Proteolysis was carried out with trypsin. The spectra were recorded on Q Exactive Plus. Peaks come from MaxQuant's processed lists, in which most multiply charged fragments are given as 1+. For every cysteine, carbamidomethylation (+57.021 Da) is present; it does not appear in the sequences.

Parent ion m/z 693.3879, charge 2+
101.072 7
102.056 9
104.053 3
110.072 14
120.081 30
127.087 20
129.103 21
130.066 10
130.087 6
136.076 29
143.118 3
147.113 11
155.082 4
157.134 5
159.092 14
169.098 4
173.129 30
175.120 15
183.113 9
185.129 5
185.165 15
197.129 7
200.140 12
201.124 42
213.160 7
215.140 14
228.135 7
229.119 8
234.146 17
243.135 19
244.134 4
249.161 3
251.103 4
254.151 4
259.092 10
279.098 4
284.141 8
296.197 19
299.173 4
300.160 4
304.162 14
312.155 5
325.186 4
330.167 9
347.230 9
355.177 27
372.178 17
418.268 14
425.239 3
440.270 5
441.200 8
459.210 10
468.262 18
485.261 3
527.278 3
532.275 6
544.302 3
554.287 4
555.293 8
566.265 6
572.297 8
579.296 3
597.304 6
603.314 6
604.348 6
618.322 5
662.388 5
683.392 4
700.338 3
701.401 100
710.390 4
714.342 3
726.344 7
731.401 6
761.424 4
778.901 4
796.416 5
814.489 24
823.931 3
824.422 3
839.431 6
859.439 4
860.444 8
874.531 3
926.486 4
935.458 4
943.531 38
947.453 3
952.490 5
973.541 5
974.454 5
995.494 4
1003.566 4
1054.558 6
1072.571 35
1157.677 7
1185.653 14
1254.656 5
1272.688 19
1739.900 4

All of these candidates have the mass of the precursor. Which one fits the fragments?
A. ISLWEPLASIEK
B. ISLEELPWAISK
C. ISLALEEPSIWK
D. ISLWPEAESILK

Option B. Match counts for b and y ions: 5 for A, 13 for B, 5 for C and 5 for D.

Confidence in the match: almost certain
Peak identities:
102.056: Imm-E
129.103: y1-H2O
130.087: y1-NH3
147.113: y1
157.134: internal AI-CO
159.092: Imm-W
173.129: a2
183.113: b2-H2O
185.129: internal AI
201.124: b2
215.140: internal LE-CO
234.146: y2
243.135: internal LE
259.092: internal EE
284.141: internal PW
296.197: b3-H2O
312.155: internal SLE-H2O
330.167: internal SLE
347.230: y3
355.177: internal PWA
372.178: internal LEE
418.268: y4
425.239: b4-H2O
459.210: internal SLEE
468.262: internal LPWA
485.261: internal LEEL
544.302: a5
554.287: b5-H2O
555.293: internal PWAIS
572.297: b5
604.348: y5
683.392: y6-H2O
701.401: y6
814.489: y7
943.531: y8
1054.558: y9-H2O
1072.571: y9
1185.653: y10
1272.688: y11